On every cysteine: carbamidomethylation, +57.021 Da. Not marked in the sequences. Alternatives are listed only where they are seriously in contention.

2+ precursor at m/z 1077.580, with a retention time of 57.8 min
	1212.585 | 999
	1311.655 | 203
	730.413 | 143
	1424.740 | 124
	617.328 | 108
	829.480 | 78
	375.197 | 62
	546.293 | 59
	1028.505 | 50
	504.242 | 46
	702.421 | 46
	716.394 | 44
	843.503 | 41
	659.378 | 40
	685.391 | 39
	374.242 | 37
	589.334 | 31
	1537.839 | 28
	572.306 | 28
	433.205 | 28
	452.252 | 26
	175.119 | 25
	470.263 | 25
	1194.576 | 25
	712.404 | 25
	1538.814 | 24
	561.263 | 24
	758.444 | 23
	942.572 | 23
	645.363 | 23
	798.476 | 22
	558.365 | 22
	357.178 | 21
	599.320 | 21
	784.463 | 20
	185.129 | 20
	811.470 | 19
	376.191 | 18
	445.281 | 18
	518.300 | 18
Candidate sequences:
- LALGDFLLVPSPAGLEADAER | 99%
Molecular formula: C97H156N24O31
Calculated monoisotopic mass: 2153.1368 Da
Protein match: 27-O-demethylrifamycin SV methyltransferase (RAM_03320, G0FUS0)
Organism: Amycolatopsis mediterranei
Fragment ions: y1 (175.119), b2 (185.129), int ALGD (357.178), int FLL (374.242), y3 (375.197), int LGDF (433.205), b5-H2O (452.252), b5 (470.263), y5 (561.263), a6 (589.334), b6-H2O (599.320), b6 (617.328), a7 (702.421), b7-H2O (712.404), b7 (730.413), b8 (843.503), b9 (942.572), y10 (1028.505), y12-H2O (1194.576), y12 (1212.585), y13 (1311.655), y14 (1424.740), y15 (1537.839)

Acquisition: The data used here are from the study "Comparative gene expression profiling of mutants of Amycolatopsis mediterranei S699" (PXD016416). The origin of the sample is Amycolatopsis mediterranei S699. Proteome profiling compares wild type Amycolatopsis mediterranei S699 with the mutant DCO#34, which produces 24-desmethylrifamycin B, at 42 h and 96 h of growth to study how rifamycin and its analog are made. A strain that does not produce the analog serves as negative control. Recorded for this sample: material: cells. Protein cleavage by trypsin. The measurements were made on Q Exactive.